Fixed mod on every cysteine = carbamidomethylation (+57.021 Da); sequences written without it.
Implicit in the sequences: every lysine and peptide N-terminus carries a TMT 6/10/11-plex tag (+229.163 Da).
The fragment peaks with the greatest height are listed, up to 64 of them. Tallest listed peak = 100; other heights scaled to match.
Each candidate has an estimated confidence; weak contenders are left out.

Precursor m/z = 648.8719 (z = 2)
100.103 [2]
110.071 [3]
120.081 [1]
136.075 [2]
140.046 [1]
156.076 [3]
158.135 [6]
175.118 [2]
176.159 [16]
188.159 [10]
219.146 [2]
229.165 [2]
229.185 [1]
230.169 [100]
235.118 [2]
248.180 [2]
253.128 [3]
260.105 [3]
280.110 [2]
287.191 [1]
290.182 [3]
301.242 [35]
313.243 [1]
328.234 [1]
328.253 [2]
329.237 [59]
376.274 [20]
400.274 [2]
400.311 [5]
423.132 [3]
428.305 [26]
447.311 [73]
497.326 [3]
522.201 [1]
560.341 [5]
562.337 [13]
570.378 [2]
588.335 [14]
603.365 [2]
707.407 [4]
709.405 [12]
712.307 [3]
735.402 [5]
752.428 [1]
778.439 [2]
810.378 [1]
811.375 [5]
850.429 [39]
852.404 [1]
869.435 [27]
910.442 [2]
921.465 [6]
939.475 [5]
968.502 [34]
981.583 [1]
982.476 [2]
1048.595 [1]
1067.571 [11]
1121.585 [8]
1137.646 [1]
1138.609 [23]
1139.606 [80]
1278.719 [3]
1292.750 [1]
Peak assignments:
m/z 376.274: y1
m/z 447.311: y2
m/z 562.337: y3
m/z 709.405: y4
m/z 869.435: y5
m/z 968.502: y6
m/z 329.237: b1
m/z 428.305: b2
m/z 588.335: b3
m/z 735.402: b4
m/z 850.429: b5
m/z 921.465: b6
m/z 852.404: y5-NH3
m/z 301.242: a1
m/z 400.311: a2
m/z 560.341: a3
m/z 707.407: a4
m/z 260.105: internal VC
m/z 423.132: internal CFD
m/z 522.201: internal VCFD
m/z 120.081: immonium F
m/z 230.169: tag ion
Best candidate: VVCFDAK
Certainty: almost certain, 99%
Modified residues: only the fixed ones; Chemical formula: C53[13C]8H99N11[15N]2O15S; Theoretical neutral mass: 1295.7313 Da; Error: -1.6 ppm; Intensity explained: 68%; Cleavages seen: 6 of 6; Neutral mass: 1295.729 Da

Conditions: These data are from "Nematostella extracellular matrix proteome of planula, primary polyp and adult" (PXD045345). Material from Nematostella vectensis was analysed. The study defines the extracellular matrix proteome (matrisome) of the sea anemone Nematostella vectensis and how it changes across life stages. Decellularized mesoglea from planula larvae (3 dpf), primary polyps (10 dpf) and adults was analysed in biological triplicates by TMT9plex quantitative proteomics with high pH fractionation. Sample details: material: decellularized mesoglea (extracellular matrix). The enzyme used for digestion was trypsin. Instrument for these spectra: Q Exactive.